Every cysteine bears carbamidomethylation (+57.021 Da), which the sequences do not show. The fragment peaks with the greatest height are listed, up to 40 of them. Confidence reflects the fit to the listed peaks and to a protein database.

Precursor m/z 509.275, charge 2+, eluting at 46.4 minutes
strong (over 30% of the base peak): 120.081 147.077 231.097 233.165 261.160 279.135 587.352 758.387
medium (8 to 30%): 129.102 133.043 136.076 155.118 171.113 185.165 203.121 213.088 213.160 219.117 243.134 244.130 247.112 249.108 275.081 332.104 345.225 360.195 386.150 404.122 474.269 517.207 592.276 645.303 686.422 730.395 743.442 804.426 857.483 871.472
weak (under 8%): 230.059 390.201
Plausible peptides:
#1 KINCEIIGA (favoured, 65%)
#2 other (outside chance, 35%)
Precursor neutral mass: 1016.535 Da
Annotated peaks: [(133.043, "immonium C(cam)"), (147.077, "y2"), (645.303, "b5"), (730.395, "a6"), (758.387, "b6"), (871.472, "b7")]

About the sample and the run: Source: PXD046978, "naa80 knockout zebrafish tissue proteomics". The sample was sourced from Danio rerio. Sample conditions: material: gut; genotype: wild type. Digest: trypsin. The mass spectrometer used was Orbitrap Exploris 480, with HCD as the fragmentation method.